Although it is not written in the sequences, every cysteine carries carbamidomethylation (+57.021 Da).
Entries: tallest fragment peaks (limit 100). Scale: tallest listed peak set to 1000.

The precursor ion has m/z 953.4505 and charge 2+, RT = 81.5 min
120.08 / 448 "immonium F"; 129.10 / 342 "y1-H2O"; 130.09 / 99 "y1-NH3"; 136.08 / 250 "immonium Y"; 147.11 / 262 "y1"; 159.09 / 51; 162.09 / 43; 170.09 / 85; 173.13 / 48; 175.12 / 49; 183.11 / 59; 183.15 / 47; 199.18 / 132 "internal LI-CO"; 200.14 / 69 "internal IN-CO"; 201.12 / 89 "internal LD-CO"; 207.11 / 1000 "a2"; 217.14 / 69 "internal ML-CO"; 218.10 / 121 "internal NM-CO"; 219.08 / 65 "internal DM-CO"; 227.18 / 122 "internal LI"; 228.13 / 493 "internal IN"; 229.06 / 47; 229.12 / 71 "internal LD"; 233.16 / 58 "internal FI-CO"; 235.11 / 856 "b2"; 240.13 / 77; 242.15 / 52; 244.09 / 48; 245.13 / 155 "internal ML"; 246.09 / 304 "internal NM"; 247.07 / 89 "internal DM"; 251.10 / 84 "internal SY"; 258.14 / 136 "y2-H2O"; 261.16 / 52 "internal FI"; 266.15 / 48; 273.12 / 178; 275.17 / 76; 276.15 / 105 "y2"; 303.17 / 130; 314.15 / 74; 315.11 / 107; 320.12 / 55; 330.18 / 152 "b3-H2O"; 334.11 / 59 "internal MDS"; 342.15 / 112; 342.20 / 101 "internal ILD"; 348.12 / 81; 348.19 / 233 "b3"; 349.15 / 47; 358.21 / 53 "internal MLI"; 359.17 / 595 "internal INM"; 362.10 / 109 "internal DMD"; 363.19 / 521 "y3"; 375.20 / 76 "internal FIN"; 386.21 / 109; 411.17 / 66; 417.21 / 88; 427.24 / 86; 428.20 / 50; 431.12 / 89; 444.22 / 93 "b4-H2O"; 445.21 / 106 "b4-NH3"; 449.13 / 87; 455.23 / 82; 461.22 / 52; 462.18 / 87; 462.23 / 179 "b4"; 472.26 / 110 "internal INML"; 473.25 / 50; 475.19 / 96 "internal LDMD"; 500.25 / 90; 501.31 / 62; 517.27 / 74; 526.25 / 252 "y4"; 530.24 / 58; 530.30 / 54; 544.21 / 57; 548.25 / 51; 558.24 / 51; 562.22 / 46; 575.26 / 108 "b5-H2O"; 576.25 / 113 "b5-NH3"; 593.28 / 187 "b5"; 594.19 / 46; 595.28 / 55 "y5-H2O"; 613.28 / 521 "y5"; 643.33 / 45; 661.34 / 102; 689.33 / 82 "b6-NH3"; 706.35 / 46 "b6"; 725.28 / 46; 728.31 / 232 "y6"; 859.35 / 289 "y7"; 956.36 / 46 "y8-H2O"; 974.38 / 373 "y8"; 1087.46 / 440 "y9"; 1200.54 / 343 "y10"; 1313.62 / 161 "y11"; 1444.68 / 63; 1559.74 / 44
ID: SFINMLILDMDSYSEK [near certain, 99%]
Theoretical neutral mass: 1904.8900 Da
Explained intensity: 78%
Bond coverage: 14 of 15
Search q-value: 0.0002
From protein: HicB-like antitoxin of toxin-antitoxin system domain-containing protein (TDE_1837, Q73LM5)
Position in protein: 76-91
Protein's organism: Treponema denticola

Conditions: Taxonomy: Treponema denticola ATCC 35405. Sample conditions: strain: ATCC 35405. Enzyme used for proteolysis: trypsin. Instrument used: Q Exactive.